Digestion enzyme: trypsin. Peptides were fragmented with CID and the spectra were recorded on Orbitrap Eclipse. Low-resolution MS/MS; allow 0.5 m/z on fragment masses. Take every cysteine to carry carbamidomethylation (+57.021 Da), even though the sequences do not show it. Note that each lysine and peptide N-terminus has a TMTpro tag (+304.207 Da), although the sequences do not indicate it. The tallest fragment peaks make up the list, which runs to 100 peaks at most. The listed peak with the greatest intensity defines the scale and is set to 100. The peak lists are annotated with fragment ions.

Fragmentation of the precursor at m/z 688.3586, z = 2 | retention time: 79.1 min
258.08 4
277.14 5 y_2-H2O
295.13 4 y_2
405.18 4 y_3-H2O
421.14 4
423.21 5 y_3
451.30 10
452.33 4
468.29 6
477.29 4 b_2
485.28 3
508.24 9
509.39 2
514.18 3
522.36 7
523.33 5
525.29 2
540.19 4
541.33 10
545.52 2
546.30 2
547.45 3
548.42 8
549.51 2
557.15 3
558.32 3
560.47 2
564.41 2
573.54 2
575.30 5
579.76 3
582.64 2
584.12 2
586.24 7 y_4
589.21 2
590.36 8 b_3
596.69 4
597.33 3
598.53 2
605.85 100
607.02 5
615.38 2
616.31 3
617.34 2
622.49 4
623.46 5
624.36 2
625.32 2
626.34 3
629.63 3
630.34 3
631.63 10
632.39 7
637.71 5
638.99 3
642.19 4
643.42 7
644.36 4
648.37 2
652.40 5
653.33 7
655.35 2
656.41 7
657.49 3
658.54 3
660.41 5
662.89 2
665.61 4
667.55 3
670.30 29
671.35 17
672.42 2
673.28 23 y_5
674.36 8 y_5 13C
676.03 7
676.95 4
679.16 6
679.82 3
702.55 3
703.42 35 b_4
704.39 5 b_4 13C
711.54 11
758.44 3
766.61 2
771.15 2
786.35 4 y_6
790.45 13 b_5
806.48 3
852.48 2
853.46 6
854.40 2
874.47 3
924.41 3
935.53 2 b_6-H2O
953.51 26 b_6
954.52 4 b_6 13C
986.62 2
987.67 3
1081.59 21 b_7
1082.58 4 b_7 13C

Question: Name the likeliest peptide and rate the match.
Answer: DGLISYQEF
Reliability: 0.99
Next best: none close

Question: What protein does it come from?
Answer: Electrogenic aspartate/glutamate antiporter SLC25A12, mitochondrial (SLC25A12, O75746), residues 69 to 77.

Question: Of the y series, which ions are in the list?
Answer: y2, y3, y4, y5 and y6.

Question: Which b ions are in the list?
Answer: b2, b3, b4, b5, b6 and b7.